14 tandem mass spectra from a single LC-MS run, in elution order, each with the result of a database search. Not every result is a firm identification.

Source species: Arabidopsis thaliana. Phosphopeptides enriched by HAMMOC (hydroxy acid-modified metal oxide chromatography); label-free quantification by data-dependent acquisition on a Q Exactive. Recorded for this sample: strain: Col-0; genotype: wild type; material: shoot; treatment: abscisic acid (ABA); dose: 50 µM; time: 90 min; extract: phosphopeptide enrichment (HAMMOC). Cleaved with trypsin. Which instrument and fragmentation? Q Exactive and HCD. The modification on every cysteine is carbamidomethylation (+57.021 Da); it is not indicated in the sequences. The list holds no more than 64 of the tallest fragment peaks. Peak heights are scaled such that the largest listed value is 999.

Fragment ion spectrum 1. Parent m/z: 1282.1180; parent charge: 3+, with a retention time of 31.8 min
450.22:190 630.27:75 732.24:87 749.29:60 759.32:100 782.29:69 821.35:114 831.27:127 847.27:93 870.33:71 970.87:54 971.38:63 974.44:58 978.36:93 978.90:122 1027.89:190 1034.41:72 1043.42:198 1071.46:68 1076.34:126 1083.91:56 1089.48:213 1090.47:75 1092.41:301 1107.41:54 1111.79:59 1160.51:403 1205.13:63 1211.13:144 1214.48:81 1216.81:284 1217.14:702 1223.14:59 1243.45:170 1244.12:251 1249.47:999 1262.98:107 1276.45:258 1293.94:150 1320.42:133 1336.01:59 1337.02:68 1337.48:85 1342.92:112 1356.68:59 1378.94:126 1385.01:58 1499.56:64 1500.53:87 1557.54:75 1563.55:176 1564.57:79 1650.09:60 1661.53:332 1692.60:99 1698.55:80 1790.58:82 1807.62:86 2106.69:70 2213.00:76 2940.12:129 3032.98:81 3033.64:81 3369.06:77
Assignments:
| m/z | ion |
|---|---|
| 450.22 | y4 |
| 732.24 | y6 |
| 847.27 | y7 |
| 1076.34 | y10 |
| 1320.42 | y12 |
| 1661.53 | y15 |
| 831.27 | y15^2+ |
| 1790.58 | y16 |
| 1342.92 | y24^2+ |
| 630.27 | b5 |
| 759.32 | b6 |
| 974.44 | b8 |
| 1089.48 | b9 |
| 1160.51 | b10 |
| 870.33 | b15^2+ |
| 1027.89 | b18^2+ |
| 1092.41 | b19^2+ |
| 1262.98 | b22^2+ |
| 1385.01 | b24^2+ |
| 1499.56 | b27^2+ |
| 749.29 | y7-H3PO4 |
| 978.36 | y10-H3PO4 |
| 1107.41 | y11-H3PO4 |
| 1337.48 | y13-H3PO4 |
| 1563.55 | y15-H3PO4 |
| 782.29 | y15-H3PO4^2+ |
| 1692.60 | y16-H3PO4 |
| 1807.62 | y17-H3PO4 |
| 1293.94 | y24-H3PO4^2+ |
| 1071.46 | b9-H2O |
| 821.35 | b15-H3PO4^2+ |
| 978.90 | b18-H3PO4^2+ |
| 1043.42 | b19-H3PO4^2+ |
| 1083.91 | b19-NH3^2+ |
| 1336.01 | b24-H3PO4^2+ |
| 1249.47 | prec-H3PO4^3+ |
| 1276.45 | prec-NH3^3+ |
Ranked matches: {"KNEEEESKDAPAES[+79.9663]DAEDEPEDDEGGDDS[+79.9663]DSESK": 0.75, "KNEEEESKDAPAES[+79.9663]DAEDEPEDDEGGDDSDS[+79.9663]ESK": 0.05, "KNEEEESKDAPAES[+79.9663]DAEDEPEDDEGGDDSDSES[+79.9663]K": 0.05}
Positional isomers that this scan does not fully resolve.

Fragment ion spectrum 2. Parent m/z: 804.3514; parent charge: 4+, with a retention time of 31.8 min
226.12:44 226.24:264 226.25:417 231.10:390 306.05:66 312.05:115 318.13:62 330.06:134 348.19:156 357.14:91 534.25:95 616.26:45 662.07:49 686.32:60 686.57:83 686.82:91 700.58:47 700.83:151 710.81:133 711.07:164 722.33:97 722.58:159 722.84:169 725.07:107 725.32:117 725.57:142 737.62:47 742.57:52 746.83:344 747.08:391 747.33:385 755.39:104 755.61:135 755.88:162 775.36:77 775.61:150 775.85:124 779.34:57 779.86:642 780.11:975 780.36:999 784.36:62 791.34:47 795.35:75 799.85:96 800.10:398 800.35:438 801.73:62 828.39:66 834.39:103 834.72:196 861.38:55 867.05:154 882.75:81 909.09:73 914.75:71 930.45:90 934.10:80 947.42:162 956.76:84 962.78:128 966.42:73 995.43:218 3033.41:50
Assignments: none
Ranked matches: unassigned

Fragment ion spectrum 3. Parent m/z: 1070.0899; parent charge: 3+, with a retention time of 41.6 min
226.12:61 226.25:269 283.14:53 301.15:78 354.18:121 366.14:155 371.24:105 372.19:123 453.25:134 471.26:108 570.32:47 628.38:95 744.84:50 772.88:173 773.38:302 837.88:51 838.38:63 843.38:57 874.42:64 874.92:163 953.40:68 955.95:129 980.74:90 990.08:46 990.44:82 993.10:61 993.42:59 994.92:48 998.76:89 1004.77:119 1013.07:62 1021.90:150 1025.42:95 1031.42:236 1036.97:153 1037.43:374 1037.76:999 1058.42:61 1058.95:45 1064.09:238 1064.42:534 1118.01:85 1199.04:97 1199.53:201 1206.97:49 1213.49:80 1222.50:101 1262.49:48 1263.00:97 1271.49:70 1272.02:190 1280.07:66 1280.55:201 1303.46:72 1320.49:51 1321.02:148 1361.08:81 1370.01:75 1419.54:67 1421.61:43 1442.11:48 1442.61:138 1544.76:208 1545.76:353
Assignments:
| m/z | ion |
|---|---|
| 1303.46 | y12 |
| 843.38 | b7 |
| 953.40 | b17^2+ |
| 1320.49 | y13-H3PO4 |
| 990.44 | b19-H3PO4^2+ |
| 1037.43 | prec-H3PO4^3+ |
| 1064.09 | prec-H2O^3+ |
| 1064.42 | prec-NH3^3+ |
| 1037.76 | prec-H3PO4^3+ 13C |
Ranked matches: {"EAEDLERPNGPKTS[+79.9663]DADGDEAGECTS[+79.9663]AAR": 0.30, "EAEDLERPNGPKTS[+79.9663]DADGDEAGECT[+79.9663]SAAR": 0.15, "EAEDLERPNGPKT[+79.9663]SDADGDEAGECTS[+79.9663]AAR": 0.10, "EAEDLERPNGPKT[+79.9663]SDADGDEAGECT[+79.9663]SAAR": 0.05}
Positional isomers that this scan does not fully resolve.

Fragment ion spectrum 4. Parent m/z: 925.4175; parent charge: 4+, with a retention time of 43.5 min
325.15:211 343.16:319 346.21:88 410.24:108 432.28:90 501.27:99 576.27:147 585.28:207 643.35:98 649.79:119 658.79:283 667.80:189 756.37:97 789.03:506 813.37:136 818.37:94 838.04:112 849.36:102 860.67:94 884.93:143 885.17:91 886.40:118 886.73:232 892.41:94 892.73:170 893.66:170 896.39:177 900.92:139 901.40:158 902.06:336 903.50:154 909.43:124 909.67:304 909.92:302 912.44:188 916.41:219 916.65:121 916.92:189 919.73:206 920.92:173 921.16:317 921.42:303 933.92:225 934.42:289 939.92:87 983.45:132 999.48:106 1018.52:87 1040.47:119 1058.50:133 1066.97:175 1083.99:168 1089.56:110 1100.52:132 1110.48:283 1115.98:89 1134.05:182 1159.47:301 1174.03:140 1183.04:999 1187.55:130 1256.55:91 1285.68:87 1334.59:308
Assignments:
| m/z | ion |
|---|---|
| 432.28 | y4 |
| 1018.52 | y10 |
| 1089.56 | y11 |
| 1285.68 | y13 |
| 643.35 | y13^2+ |
| 933.92 | y18^2+ |
| 983.45 | y19^2+ |
| 1040.47 | y20^2+ |
| 1083.99 | y21^2+ |
| 1183.04 | y23^2+ |
| 789.03 | y23^3+ |
| 1256.55 | y24^2+ |
| 838.04 | y24^3+ |
| 501.27 | b5 |
| 912.44 | b9 |
| 999.48 | b10 |
| 1100.52 | b11 |
| 1187.55 | b12 |
| 1334.59 | b13 |
| 667.80 | b13^2+ |
| 916.92 | b18^2+ |
| 884.93 | y18-H3PO4^2+ |
| 1134.05 | y23-H3PO4^2+ |
| 1174.03 | y23-H2O^2+ |
| 585.28 | b12-H2O^2+ |
| 658.79 | b13-H2O^2+ |
| 900.92 | prec-H3PO4^4+ |
| 909.43 | prec-CH4SO^4+ |
| 920.92 | prec-H2O^4+ |
| 921.16 | prec-NH3^4+ |
| 343.16 | NDL internal |
| 909.67 | prec-CH4SO^4+ 13C |
| 909.92 | prec-CH4SO^4+ 13C2 |
| 921.42 | prec-NH3^4+ 13C |
| 934.42 | y18^2+ 13C |
Ranked matches: {"VSEGKPNEASTSM[+15.9949]PTSNVNQGDS[+79.9663]PVADGGKNDLATK": 0.90}

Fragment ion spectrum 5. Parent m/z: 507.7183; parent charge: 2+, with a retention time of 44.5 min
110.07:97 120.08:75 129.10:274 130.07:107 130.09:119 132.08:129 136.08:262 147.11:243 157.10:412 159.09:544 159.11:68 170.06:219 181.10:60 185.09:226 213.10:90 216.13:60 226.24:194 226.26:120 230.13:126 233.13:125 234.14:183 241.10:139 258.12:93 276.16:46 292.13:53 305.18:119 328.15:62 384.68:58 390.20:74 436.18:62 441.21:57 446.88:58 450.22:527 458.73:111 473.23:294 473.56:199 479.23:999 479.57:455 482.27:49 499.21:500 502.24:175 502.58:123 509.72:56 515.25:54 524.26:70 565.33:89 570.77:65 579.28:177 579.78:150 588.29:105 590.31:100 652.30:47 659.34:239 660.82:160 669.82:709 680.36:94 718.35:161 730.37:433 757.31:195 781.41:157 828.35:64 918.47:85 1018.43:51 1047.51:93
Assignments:
| m/z | ion |
|---|---|
| 147.11 | y1 |
| 276.16 | y2 |
| 390.20 | y3 |
| 590.31 | y5 |
| 757.31 | y6 |
| 828.35 | y7 |
| 258.12 | b2 |
| 129.10 | y1-H2O |
| 130.09 | y1-NH3 |
| 659.34 | y6-H3PO4 |
| 730.37 | y7-H3PO4 |
| 230.13 | a2 |
| 458.73 | prec-H3PO4^2+ |
| 499.21 | prec-NH3^2+ |
| 159.09 | Imm-W |
Ranked matches: {"WAS[+79.9663]SLNEK": 0.90, "WASS[+79.9663]LNEK": 0.05}
Positional isomers that this scan does not fully resolve.
Likely also present: SPYQEHTDFLASK, 3+, precursor 508.24. Ions: b2 185.09, y2 234.14, y3 305.18, y5 565.33, y6 680.36, y7 781.41, y8 918.47, y9 1047.51

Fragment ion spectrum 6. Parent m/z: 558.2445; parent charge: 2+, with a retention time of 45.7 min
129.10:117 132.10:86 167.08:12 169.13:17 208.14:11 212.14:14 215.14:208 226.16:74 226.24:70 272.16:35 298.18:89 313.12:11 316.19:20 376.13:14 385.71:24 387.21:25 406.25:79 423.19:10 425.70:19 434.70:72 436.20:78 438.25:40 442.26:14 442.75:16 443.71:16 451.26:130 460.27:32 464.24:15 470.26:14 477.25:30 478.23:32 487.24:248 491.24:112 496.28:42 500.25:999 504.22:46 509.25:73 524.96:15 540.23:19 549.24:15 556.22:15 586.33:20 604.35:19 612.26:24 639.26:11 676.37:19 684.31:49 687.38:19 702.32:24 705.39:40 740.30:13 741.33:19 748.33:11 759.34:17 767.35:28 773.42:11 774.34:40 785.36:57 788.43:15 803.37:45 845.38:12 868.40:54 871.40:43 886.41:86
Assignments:
| m/z | ion |
|---|---|
| 132.10 | y1 |
| 313.12 | y2 |
| 612.26 | y5 |
| 226.16 | b2 |
| 504.22 | b4 |
| 702.32 | b6 |
| 803.37 | b7 |
| 215.14 | y2-H3PO4 |
| 316.19 | y3-H3PO4 |
| 208.14 | b2-H2O |
| 406.25 | b4-H3PO4 |
| 604.35 | b6-H3PO4 |
| 684.31 | b6-H2O |
| 705.39 | b7-H3PO4 |
| 785.36 | b7-H2O |
| 886.41 | b8-H3PO4 |
| 443.71 | b8-H3PO4^2+ |
| 509.25 | prec-H3PO4^2+ |
| 549.24 | prec-H2O^2+ |
| 376.13 | PPT[+79.9663] internal |
Ranked matches: {"KPPT[+79.9663]PTTT[+79.9663]L": 0.99}

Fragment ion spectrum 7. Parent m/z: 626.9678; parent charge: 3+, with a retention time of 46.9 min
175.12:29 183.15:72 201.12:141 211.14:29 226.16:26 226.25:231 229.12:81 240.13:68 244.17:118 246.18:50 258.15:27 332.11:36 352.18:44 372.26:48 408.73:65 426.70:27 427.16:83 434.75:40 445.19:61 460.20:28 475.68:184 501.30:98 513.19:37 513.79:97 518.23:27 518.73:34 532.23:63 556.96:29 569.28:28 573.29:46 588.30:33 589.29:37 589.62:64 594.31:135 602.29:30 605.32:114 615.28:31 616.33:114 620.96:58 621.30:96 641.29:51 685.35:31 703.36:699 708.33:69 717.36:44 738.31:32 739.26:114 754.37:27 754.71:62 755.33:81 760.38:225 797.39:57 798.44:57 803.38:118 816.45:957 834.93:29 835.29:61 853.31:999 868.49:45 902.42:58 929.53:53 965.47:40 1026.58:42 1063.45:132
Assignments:
| m/z | ion |
|---|---|
| 244.17 | y2 |
| 372.26 | y3 |
| 501.30 | y4 |
| 616.33 | y5 |
| 703.36 | y6 |
| 352.18 | y6^2+ |
| 816.45 | y7 |
| 408.73 | y7^2+ |
| 929.53 | y8 |
| 1026.58 | y9 |
| 513.79 | y9^2+ |
| 589.29 | y15^3+ |
| 739.26 | b6 |
| 853.31 | b7 |
| 427.16 | b7^2+ |
| 475.68 | b8^2+ |
| 1063.45 | b9 |
| 532.23 | b9^2+ |
| 226.16 | y2-H2O |
| 685.35 | y6-H2O |
| 798.44 | y7-H2O |
| 513.19 | b5-H3PO4 |
| 641.29 | b6-H3PO4 |
| 755.33 | b7-H3PO4 |
| 835.29 | b7-H2O |
| 426.70 | b8-H3PO4^2+ |
| 965.47 | b9-H3PO4 |
| 594.31 | prec-H3PO4^3+ |
| 620.96 | prec-H2O^3+ |
| 621.30 | prec-NH3^3+ |
| 183.15 | PL-CO internal |
| 201.12 | LS internal |
| 211.14 | PL internal |
| 240.13 | EK-H2O internal |
| 258.15 | EK internal |
| 332.11 | SDE internal |
| 445.19 | LSDE internal |
| 460.20 | SDEK internal |
| 589.62 | y15^3+ 13C |
Ranked matches: {"[+42.0106]-ASNS[+79.9663]EKNPLLSDEKPK": 0.60, "[+42.0106]-AS[+79.9663]NSEKNPLLSDEKPK": 0.40}
Positional isomers that this scan does not fully resolve.

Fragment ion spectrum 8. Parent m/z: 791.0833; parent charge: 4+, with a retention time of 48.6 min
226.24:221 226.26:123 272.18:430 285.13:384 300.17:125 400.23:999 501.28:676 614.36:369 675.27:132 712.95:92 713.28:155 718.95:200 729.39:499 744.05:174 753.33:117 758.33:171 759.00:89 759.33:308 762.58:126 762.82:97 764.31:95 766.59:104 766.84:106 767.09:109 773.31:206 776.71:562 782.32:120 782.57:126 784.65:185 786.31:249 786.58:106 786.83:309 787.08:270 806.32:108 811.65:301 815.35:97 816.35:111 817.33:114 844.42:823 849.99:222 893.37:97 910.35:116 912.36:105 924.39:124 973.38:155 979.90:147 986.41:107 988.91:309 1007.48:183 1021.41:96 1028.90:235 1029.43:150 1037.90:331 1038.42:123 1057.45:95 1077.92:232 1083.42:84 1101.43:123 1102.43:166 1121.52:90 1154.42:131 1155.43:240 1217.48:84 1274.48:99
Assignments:
| m/z | ion |
|---|---|
| 400.23 | y3 |
| 501.28 | y4 |
| 614.36 | y5 |
| 729.39 | y6 |
| 844.42 | y7 |
| 1007.48 | y8 |
| 1121.52 | y9 |
| 285.13 | b2 |
| 1077.92 | b18^2+ |
| 718.95 | b18^3+ |
| 773.31 | b19^3+ |
| 811.65 | b20^3+ |
| 1274.48 | b21^2+ |
| 849.99 | b21^3+ |
| 758.33 | b6-H3PO4 |
| 766.59 | prec-H3PO4^4+ |
| 786.58 | prec-H2O^4+ |
| 786.83 | prec-NH3^4+ |
| 753.33 | PQFDHQ internal |
| 766.84 | prec-H3PO4^4+ 13C |
| 767.09 | prec-H3PO4^4+ 13C2 |
| 787.08 | prec-NH3^4+ 13C |
Ranked matches: {"FHS[+79.9663]M[+15.9949]EKPQFDHQNSSGSNYDDLTPQR": 0.45, "FHSM[+15.9949]EKPQFDHQNS[+79.9663]SGSNYDDLTPQR": 0.20, "FHSM[+15.9949]EKPQFDHQNSS[+79.9663]GSNYDDLTPQR": 0.15, "FHSM[+15.9949]EKPQFDHQNSSGS[+79.9663]NYDDLTPQR": 0.10}
Positional isomers that this scan does not fully resolve.

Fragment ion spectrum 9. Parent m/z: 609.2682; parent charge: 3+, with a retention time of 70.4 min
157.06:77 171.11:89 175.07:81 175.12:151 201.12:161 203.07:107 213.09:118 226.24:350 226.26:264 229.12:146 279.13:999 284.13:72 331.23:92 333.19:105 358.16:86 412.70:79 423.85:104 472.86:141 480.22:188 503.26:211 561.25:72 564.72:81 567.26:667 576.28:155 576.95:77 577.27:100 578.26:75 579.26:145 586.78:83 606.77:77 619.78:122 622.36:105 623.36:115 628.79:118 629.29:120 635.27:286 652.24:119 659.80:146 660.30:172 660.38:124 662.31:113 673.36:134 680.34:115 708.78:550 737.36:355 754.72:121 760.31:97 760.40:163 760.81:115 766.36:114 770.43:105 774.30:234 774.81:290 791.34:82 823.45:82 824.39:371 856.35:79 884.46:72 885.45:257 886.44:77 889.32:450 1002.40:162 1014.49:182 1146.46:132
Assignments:
| m/z | ion |
|---|---|
| 175.12 | y1 |
| 333.19 | y3 |
| 480.22 | y4 |
| 567.26 | y5 |
| 284.13 | y5^2+ |
| 680.34 | y6 |
| 737.36 | y7 |
| 824.39 | y8 |
| 412.70 | y8^2+ |
| 774.30 | b6 |
| 889.32 | b7 |
| 1002.40 | b8 |
| 1146.46 | b10 |
| 503.26 | y5-CH4SO |
| 673.36 | y7-CH4SO |
| 760.40 | y8-CH4SO |
| 579.26 | b5-H3PO4 |
| 791.34 | b7-H3PO4 |
| 564.72 | b10-H2O^2+ |
Ranked matches: {"KYSS[+79.9663]MPDISGLSM[+15.9949]SAR": 0.75, "KYS[+79.9663]SMPDISGLSM[+15.9949]SAR": 0.25}
Positional isomers that this scan does not fully resolve.

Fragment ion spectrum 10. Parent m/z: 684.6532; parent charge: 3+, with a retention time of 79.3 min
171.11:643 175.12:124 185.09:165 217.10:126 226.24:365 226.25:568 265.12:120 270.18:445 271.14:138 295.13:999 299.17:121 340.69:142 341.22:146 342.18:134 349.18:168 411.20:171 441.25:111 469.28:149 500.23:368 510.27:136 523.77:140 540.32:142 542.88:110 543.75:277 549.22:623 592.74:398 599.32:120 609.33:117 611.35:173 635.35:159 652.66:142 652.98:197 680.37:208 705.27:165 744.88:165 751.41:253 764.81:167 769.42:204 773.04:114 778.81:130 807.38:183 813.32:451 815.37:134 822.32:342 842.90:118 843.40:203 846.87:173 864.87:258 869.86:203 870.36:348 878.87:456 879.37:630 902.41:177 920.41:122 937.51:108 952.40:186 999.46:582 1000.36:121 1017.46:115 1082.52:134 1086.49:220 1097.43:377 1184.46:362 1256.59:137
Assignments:
| m/z | ion |
|---|---|
| 175.12 | y1 |
| 349.18 | y3 |
| 1097.43 | y9 |
| 549.22 | y9^2+ |
| 1184.46 | y10 |
| 592.74 | y10^2+ |
| 171.11 | b2 |
| 270.18 | b3 |
| 341.22 | b4 |
| 469.28 | b6 |
| 540.32 | b7 |
| 611.35 | b8 |
| 769.42 | b10 |
| 815.37 | y7-H3PO4 |
| 902.41 | y8-H3PO4 |
| 999.46 | y9-H3PO4 |
| 500.23 | y9-H3PO4^2+ |
| 1086.49 | y10-H3PO4 |
| 543.75 | y10-H3PO4^2+ |
| 1256.59 | y12-H3PO4 |
| 807.38 | y17-H3PO4^2+ |
| 842.90 | y18-H3PO4^2+ |
| 680.37 | b9-H2O |
| 751.41 | b10-H2O |
| 937.51 | b12-H2O |
| 185.09 | SP internal |
| 271.14 | AGAA internal |
| 299.17 | AVAG internal |
| 843.40 | y18-H3PO4^2+ 13C |
Ranked matches: {"VAVAGAAASAVSPSSFS[+79.9663]YSSR": 0.80, "VAVAGAAASAVSPSS[+79.9663]FSYSSR": 0.15}
Positional isomers that this scan does not fully resolve.

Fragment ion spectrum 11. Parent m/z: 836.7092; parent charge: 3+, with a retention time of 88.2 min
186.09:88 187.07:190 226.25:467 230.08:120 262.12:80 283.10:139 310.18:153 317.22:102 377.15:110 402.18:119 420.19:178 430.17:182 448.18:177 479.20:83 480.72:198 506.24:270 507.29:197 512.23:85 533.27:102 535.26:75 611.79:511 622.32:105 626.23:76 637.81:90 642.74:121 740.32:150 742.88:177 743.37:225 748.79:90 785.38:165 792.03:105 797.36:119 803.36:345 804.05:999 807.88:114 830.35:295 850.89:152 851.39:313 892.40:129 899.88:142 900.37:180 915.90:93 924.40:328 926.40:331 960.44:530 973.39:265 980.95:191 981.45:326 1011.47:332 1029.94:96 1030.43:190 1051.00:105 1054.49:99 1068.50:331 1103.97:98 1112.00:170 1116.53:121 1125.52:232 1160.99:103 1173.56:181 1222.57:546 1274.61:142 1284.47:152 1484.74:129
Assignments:
| m/z | ion |
|---|---|
| 310.18 | y2 |
| 960.44 | y8 |
| 480.72 | y8^2+ |
| 1116.53 | y10 |
| 1173.56 | y11 |
| 1274.61 | y12 |
| 637.81 | y12^2+ |
| 1484.74 | y14 |
| 742.88 | y14^2+ |
| 740.32 | b8-H3PO4 |
| 926.40 | b9-H3PO4 |
| 804.05 | prec-H3PO4^3+ |
| 743.37 | y14^2+ 13C |
Ranked matches: {"T[+79.9663]PSGESAQWPLTGGVPSHVDDYK": 0.65, "TPSGES[+79.9663]AQWPLTGGVPSHVDDYK": 0.15, "TPS[+79.9663]GESAQWPLTGGVPSHVDDYK": 0.05}
Positional isomers that this scan does not fully resolve.

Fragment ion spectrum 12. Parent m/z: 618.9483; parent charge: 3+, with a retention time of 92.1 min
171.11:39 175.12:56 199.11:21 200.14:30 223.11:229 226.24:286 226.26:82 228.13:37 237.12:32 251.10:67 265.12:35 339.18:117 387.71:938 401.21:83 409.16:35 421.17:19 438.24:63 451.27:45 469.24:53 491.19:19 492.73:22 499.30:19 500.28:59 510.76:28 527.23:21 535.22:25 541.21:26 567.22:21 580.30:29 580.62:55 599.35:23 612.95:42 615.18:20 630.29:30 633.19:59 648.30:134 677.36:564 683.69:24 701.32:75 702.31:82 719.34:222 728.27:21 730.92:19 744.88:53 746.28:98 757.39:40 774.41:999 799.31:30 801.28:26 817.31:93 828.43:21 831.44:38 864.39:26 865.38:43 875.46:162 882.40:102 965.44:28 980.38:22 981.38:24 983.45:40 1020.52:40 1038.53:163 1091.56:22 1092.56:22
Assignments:
| m/z | ion |
|---|---|
| 175.12 | y1 |
| 451.27 | y3 |
| 677.36 | y5 |
| 339.18 | y5^2+ |
| 774.41 | y6 |
| 387.71 | y6^2+ |
| 875.46 | y7 |
| 438.24 | y7^2+ |
| 1038.53 | y8 |
| 251.10 | b2 |
| 633.19 | b5 |
| 746.28 | b6 |
| 817.31 | b7 |
| 980.38 | b8 |
| 757.39 | y6-NH3 |
| 1020.52 | y8-H2O |
| 510.76 | y8-H2O^2+ |
| 1091.56 | y9-H2O |
| 421.17 | b4-H3PO4 |
| 535.22 | b5-H3PO4 |
| 615.18 | b5-H2O |
| 648.30 | b6-H3PO4 |
| 728.27 | b6-H2O |
| 719.34 | b7-H3PO4 |
| 799.31 | b7-H2O |
| 882.40 | b8-H3PO4 |
| 983.45 | b9-H3PO4 |
| 223.11 | a2 |
| 612.95 | prec-H2O^3+ |
| 171.11 | TP-CO internal |
| 199.11 | TP internal |
| 200.14 | NL-CO internal |
| 228.13 | NL internal |
| 237.12 | YT-CO internal |
| 265.12 | YT internal |
| 981.38 | b8 13C |
| 1092.56 | y9-H2O 13C |
Ranked matches: {"SYS[+79.9663]TNLAYTPPEYLR": 0.80, "SYST[+79.9663]NLAYTPPEYLR": 0.10, "S[+79.9663]YSTNLAYTPPEYLR": 0.05}
Positional isomers that this scan does not fully resolve.

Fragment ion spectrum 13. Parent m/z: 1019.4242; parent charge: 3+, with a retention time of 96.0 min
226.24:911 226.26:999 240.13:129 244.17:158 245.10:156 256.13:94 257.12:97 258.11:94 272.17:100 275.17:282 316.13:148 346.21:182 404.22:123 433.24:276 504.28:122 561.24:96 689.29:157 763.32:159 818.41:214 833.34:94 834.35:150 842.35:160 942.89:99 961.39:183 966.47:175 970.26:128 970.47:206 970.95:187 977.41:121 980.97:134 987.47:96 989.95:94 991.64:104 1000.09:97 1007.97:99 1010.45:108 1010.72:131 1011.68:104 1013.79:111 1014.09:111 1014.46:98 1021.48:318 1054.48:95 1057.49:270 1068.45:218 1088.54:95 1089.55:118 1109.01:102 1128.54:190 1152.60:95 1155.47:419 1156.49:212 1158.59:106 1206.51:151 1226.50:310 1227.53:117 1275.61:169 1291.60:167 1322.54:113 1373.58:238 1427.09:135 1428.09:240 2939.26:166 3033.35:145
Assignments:
| m/z | ion |
|---|---|
| 275.17 | y3 |
| 346.21 | y4 |
| 433.24 | y5 |
| 504.28 | y6 |
| 1068.45 | y10 |
| 1155.47 | y11 |
| 1226.50 | y12 |
| 1373.58 | y13 |
| 961.39 | y18^2+ |
| 256.13 | b3 |
| 561.24 | b6 |
| 689.29 | b7 |
| 977.41 | b10 |
| 1206.51 | b13 |
| 970.47 | y10-H3PO4 |
| 1057.49 | y11-H3PO4 |
| 1128.54 | y12-H3PO4 |
| 1275.61 | y13-H3PO4 |
| 258.11 | AAD internal |
| 316.13 | APM[+15.9949] internal |
Ranked matches: {"SAPM[+15.9949]ASQSNSSAADFNTFASSYS[+79.9663]FASAAGK": 0.65, "SAPM[+15.9949]ASQSNSSAADFNTFASS[+79.9663]YSFASAAGK": 0.20}
Positional isomers that this scan does not fully resolve.

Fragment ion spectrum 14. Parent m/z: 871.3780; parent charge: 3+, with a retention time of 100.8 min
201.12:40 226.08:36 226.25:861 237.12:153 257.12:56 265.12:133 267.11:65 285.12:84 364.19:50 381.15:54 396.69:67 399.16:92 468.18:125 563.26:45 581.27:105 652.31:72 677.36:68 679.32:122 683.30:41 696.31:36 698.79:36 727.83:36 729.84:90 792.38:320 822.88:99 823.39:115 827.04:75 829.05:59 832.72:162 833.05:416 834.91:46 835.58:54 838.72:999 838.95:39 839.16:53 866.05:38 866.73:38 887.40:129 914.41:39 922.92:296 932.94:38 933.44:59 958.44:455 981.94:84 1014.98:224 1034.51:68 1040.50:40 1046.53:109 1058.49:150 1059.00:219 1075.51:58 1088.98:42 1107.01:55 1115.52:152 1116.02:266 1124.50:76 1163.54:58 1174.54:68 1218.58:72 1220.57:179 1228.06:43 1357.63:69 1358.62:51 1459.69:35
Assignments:
| m/z | ion |
|---|---|
| 792.38 | y6 |
| 396.69 | y6^2+ |
| 1034.51 | y8 |
| 1163.54 | y9 |
| 1220.57 | y10 |
| 1357.63 | y11 |
| 679.32 | y11^2+ |
| 729.84 | y12^2+ |
| 822.88 | y13^2+ |
| 887.40 | y14^2+ |
| 922.92 | y15^2+ |
| 958.44 | y16^2+ |
| 1014.98 | y17^2+ |
| 1058.49 | y18^2+ |
| 1115.52 | y19^2+ |
| 914.41 | y15-NH3^2+ |
| 1107.01 | y19-NH3^2+ |
| 285.12 | b3-H3PO4 |
| 399.16 | b4-H3PO4 |
| 838.72 | prec-H3PO4^3+ |
| 201.12 | SL internal |
| 823.39 | y13^2+ 13C |
| 1059.00 | y18^2+ 13C |
| 1116.02 | y19^2+ 13C |
Ranked matches: {"S[+79.9663]SQNSLAAEWTHGEELPNWYGR": 0.65, "SS[+79.9663]QNSLAAEWTHGEELPNWYGR": 0.30}
Positional isomers that this scan does not fully resolve.